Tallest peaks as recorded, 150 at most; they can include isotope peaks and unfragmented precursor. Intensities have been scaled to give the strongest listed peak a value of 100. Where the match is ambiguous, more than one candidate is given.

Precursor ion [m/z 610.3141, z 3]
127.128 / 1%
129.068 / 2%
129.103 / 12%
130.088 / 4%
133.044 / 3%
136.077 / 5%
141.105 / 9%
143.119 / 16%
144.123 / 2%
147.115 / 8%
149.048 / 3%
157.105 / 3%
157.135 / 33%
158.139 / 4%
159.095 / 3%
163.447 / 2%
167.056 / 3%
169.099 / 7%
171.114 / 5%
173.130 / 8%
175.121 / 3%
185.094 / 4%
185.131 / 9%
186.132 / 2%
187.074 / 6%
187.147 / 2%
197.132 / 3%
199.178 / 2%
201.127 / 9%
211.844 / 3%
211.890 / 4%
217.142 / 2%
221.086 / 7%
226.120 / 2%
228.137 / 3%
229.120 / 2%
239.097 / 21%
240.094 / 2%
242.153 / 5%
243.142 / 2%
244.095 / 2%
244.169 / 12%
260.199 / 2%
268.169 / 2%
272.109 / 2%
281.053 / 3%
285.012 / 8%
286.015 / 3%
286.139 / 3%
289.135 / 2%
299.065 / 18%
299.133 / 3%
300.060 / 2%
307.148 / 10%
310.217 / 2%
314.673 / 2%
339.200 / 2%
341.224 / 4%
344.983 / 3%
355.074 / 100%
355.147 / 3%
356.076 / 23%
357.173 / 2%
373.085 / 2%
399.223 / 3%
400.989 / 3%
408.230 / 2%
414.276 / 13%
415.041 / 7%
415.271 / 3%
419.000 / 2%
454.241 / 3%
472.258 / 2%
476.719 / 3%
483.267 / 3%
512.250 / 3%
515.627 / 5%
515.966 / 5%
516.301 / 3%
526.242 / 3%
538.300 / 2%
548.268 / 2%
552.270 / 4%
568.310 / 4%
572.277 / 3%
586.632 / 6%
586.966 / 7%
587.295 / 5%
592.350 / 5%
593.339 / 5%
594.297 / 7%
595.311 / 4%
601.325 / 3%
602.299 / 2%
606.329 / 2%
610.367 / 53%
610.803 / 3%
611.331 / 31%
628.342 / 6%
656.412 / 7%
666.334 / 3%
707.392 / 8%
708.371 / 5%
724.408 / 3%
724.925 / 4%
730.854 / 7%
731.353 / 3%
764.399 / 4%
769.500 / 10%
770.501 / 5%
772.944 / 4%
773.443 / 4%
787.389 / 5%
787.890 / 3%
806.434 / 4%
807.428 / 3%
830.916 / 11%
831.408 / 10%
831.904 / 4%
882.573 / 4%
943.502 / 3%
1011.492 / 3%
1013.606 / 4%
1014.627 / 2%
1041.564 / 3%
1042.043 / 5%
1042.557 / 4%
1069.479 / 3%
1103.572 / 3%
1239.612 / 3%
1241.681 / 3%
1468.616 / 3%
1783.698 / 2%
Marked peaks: 147.12 is y1 | 307.15 is y2 | 594.30 is y5 | 707.39 is y6 | 806.43 is y7 | 943.50 is y8 | 472.26 is y8^2+ | 552.27 is y9^2+ | 666.33 is y11^2+ | 730.85 is y12^2+ | 787.39 is y13^2+ | 830.92 is y14^2+ | 586.63 is y15^3+ | 169.10 is b2 | 129.10 is y1-H2O | 130.09 is y1-NH3 | 289.14 is y5-NH3^2+ | 708.37 is b7-H2O | 141.11 is a2 | 228.14 is a3 | 133.04 is imm C(cam) | 586.97 is y15^3+ M+1 | 731.35 is y12^2+ M+1 | 787.89 is y13^2+ M+1
Likeliest peptide: APSIEDIC[+57.0215]HVLSTVC[+57.0215]K, probability 0.90
PTMs: carbamidomethylation on C8 and carbamidomethylation on C15; Error: +18.9 ppm; Intensity explained: 17%; Backbone bonds with an ion: 12 of 15; Protein match: Replication factor C subunit 3 (RFC3, P40938); Organism: Homo sapiens; Measured neutral mass: 1827.920 Da; Stretches of unproven order: D6-I7, S12-V14

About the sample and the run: This sample is of Homo sapiens origin. The sample: strain: HK-2; material: cells; treatment: sodium oxalate. The peptides come from proteins digested with trypsin. Tandem mass spectra were obtained on Q Exactive by means of HCD fragmentation.